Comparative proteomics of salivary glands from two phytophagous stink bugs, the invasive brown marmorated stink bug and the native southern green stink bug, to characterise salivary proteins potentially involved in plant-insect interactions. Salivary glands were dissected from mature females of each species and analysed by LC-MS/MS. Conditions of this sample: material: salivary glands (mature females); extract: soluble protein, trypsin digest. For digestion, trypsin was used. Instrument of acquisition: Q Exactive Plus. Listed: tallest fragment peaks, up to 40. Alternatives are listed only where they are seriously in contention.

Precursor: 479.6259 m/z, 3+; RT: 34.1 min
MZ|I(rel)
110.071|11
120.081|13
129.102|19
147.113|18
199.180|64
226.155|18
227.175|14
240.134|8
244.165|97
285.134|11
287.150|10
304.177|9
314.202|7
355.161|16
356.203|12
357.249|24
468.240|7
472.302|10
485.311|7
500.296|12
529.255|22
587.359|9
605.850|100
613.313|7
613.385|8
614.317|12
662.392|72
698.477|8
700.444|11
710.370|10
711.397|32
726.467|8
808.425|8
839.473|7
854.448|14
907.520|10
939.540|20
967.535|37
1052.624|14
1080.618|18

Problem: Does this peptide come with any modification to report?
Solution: No reportable modification.

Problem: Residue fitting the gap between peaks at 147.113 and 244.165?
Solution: The residue matching the gap of 97.052 is proline (P), residue mass 97.053.

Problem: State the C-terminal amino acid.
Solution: K, lysine.

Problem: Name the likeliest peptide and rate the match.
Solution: ILFRPVPEQLPK
Match confidence: near certain, 99%

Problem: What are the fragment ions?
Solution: 120.081 -> imm. F; 129.102 -> y1-H2O+; 147.113 -> y1+; 199.180 -> a2+; 226.155 -> y2-H2O+; 227.175 -> b2+; 244.165 -> y2+; 304.177 -> FR internal; 314.202 -> b5++; 355.161 -> PEQ internal; 356.203 -> y6++; 357.249 -> y3+; 485.311 -> y4+; 500.296 -> FRPV internal; 605.850 -> y10++; 662.392 -> y11++; 711.397 -> y6+; 726.467 -> b6+; 907.520 -> y8+; 1052.624 -> a9+; 1080.618 -> b9+

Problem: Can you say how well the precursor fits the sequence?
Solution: Theoretical m/z 479.6257; mass error +0.5 ppm.

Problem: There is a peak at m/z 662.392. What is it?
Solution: m/z 662.392 is assigned as y11++, that is, the last 11 residues (LFRPVPEQLPK), charge 2+.

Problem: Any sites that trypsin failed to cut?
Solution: The peptide contains none.